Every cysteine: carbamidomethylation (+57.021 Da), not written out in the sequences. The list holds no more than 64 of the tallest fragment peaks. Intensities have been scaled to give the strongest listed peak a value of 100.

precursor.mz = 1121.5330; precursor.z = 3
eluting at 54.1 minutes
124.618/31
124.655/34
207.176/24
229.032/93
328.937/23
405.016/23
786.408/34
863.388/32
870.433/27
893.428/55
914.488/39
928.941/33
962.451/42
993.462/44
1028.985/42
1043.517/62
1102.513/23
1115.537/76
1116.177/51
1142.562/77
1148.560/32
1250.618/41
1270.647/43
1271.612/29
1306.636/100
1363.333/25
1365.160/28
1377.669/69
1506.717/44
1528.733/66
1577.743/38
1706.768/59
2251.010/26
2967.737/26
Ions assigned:
| m/z | ion |
|---|---|
| 786.408 | b8+ |
| 863.388 | y8+ |
| 893.428 | b16++ |
| 928.941 | b17++ |
| 962.451 | y9+ |
| 993.462 | b18++ |
| 1028.985 | b19++ |
| 1043.517 | b10+ |
| 1102.513 | y21-NH3++ |
| 1115.537 | precursor-H2O+++ |
| 1142.562 | b11+ |
| 1148.560 | y11+ |
| 1250.618 | b24++ |
| 1270.647 | b12+ |
| 1306.636 | y13+ |
| 1377.669 | y14+ |
| 1506.717 | y15+ |
| 1528.733 | b14+ |
| 1577.743 | y16+ |
| 1706.768 | y17+ |
Hits:
1) RGTVEGSVQEVQEEKEAEAGTSVVQEESSAGR (good)
Modifications: none | Chemical formula: C135H224N42O58 | Calculated monoisotopic mass: 3361.5870 Da | Share of listed intensity explained: 68% | Bond coverage: 13 of 31 | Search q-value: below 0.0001 | Protein's organism: Homo sapiens | Order not fixed by the main ion series: R1-V8, Q9-E10, G20-T21, S22-V23, Q25-R32

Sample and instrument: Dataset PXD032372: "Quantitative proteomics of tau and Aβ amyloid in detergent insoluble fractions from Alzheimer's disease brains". Taxonomy: Homo sapiens. The sample: material: frontal cortex; clinical group: Alzheimer's disease. Proteins were proteolysed with trypsin. The spectra come from Orbitrap Eclipse, and fragmentation was by HCD.